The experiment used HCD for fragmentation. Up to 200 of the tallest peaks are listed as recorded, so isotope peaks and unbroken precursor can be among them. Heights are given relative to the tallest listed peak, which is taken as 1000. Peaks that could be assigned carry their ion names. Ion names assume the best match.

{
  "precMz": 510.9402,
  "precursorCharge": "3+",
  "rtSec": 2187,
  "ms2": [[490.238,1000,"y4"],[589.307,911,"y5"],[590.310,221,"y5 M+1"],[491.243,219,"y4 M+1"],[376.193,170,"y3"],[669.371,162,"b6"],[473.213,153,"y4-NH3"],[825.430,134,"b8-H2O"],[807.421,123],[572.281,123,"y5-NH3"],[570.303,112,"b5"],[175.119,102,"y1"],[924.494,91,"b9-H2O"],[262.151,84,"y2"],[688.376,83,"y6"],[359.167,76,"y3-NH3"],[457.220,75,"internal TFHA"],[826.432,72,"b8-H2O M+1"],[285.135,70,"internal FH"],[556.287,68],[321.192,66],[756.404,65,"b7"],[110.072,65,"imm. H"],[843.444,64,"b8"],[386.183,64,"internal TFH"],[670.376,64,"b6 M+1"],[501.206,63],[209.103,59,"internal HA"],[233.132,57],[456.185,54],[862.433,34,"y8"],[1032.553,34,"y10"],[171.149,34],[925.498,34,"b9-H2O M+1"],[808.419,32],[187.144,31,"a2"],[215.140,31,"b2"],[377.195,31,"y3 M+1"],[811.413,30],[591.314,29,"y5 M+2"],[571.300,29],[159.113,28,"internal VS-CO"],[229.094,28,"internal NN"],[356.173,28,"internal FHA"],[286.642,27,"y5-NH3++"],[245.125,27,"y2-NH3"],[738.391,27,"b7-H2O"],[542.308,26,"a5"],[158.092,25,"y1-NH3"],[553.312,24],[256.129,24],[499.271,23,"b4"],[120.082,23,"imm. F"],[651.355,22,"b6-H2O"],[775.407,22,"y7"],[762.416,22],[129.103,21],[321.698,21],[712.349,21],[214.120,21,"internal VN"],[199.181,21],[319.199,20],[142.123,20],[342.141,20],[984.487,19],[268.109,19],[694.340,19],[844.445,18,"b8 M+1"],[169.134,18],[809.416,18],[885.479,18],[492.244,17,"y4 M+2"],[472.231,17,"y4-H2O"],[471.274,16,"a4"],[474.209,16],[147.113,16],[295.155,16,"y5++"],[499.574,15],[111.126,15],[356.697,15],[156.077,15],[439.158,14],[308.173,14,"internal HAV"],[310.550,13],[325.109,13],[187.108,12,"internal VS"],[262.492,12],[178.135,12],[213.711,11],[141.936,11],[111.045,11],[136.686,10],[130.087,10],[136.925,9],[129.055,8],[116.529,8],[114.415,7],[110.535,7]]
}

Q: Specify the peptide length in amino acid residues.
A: It contains 14 residues.

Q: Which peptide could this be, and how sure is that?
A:
1) ITFHAVSSVVNNSR (confidence 99%)

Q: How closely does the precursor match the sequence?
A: With a calculated m/z of 510.9390, the error comes to +2.4 ppm.

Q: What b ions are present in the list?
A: b2, b4, b5, b6, b7 and b8.